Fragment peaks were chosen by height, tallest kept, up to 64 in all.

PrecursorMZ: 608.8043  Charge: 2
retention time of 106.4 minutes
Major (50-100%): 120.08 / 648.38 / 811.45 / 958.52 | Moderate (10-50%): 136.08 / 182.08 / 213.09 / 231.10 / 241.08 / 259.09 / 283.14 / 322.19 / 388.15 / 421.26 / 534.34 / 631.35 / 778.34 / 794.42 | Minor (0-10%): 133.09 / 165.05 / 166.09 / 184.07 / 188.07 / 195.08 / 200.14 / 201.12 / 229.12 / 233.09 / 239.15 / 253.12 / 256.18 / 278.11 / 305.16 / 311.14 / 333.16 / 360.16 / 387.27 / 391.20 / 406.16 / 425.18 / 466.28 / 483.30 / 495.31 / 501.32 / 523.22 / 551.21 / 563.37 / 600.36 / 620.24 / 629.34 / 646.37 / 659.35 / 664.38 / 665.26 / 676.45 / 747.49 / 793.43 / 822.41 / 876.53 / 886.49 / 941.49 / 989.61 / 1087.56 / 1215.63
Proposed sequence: EEFYNLVRF 99%
Modifications: none
Elemental formula: C58H81N13O16
Calculated monoisotopic mass: 1215.5924 Da
Precursor error: +1.3 ppm
Explained intensity: 80%
Bond coverage: 8 of 8
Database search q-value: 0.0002
Organism: Homo sapiens
Precursor neutral mass: 1215.594 Da
Stretches of unproven order: none
Peak labels: y1 = 166.09, y2 = 322.19, y3 = 421.26, y4 = 534.34, y5 = 648.38, y6 = 811.45, y7 = 958.52, y8 = 1087.56, b2 = 259.09, b3 = 406.16, y2-NH3 = 305.16, y5-NH3 = 631.35, y6-NH3 = 794.42, y7-NH3 = 941.49, b2-H2O = 241.08, b3-H2O = 388.15, b4-H2O = 551.21, b5-H2O = 665.26, b6-H2O = 778.34, a2 = 231.10, internal VR = 256.18, internal YN = 278.11, internal FY-CO = 283.14, internal FY = 311.14, internal YNL = 391.20, internal FYN = 425.18, internal NLVR = 483.30, F immonium = 120.08, Y immonium = 136.08
Apparently also in the isolation window: EVIEALLRKF, 2+, precursor 609.37. Ions: b2 = 229.12, y4 = 563.37, y5 = 676.45, y6 = 747.49, y7 = 876.53, y8 = 989.61

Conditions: organism=Homo sapiens. Sample conditions: material: primary tumor tissue (large intestine); clinical group: colorectal adenocarcinoma; extract: HLA class I peptides (W6/32 immunoprecipitation). Take into account that no protease digestion was applied to these peptides. Instrument | Orbitrap Ascend.